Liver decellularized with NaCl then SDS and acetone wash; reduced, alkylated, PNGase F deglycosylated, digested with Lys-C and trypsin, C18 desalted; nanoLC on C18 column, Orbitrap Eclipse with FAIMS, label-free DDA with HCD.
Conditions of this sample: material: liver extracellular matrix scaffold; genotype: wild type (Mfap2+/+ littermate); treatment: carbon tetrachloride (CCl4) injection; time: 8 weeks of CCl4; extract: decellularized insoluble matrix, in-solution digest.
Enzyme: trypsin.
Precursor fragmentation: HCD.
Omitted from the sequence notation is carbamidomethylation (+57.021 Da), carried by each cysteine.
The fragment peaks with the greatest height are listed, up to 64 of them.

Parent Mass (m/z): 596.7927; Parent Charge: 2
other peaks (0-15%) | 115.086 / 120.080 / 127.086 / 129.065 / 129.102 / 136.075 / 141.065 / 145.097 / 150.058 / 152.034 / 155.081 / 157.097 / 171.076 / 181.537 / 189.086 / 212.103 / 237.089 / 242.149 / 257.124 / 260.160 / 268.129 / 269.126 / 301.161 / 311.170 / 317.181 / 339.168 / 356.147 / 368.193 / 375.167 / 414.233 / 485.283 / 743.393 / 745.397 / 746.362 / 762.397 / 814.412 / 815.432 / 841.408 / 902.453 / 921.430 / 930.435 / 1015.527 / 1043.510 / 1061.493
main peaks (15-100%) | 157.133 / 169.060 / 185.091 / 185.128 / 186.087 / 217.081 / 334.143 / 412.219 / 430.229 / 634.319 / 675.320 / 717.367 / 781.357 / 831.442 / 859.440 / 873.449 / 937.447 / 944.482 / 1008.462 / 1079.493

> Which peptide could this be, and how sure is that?
1. IASGRPYNPSM | 0.99

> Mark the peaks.
imm(Y) = 136.08, y1 = 150.06, int PS-CO = 157.10, a2 = 157.13, int PS = 185.09, b2 = 185.13, int NP = 212.10, y2 = 237.09, int SGR = 301.16, b4-H2O = 311.17, y3 = 334.14, int PYN = 375.17, b8(2+) = 430.23, b5 = 485.28, b7 = 745.40, a8 = 831.44, b8 = 859.44, y8 = 921.43, y9 = 1008.46, y10-H2O = 1061.49, y10 = 1079.49

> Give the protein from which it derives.
Betaine--homocysteine S-methyltransferase 1 (Bhmt, O35490), residues 357 to 367.

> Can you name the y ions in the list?
y1, y2, y3, y8, y9 and y10.

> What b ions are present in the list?
b2, b5, b7 and b8.

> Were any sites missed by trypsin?
Missed sites: 0.